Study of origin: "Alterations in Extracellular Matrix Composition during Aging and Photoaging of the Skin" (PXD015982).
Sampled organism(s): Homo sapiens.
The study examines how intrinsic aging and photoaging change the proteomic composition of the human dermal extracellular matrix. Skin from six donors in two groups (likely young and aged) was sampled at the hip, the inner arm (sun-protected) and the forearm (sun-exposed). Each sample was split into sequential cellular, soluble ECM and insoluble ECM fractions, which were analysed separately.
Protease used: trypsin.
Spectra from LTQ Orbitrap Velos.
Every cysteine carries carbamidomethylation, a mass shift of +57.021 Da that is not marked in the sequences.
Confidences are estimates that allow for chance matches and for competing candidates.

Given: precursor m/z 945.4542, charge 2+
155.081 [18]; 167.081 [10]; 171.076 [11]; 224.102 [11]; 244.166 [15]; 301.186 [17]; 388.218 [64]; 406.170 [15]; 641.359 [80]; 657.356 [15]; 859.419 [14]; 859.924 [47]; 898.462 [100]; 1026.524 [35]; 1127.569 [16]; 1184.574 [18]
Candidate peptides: {"DGPPGPAGNTGAP[+15.9949]GSPGVSGPK": "25%", "DGPPGPAGNTGAPGSP[+15.9949]GVSGPK": "10%", "something else": "65%"}
Localization is not certain.
Peak assignments (first sequence): {"244.166": "y(2)+", "301.186": "y(3)+", "388.218": "y(4)+", "641.359": "y(7)+", "898.462": "y(10)+", "1026.524": "y(12)+", "1127.569": "y(13)+", "859.419": "y(20)++", "406.170": "b(5)-H2O+", "155.081": "int GP", "171.076": "int P[+15.9949]G"}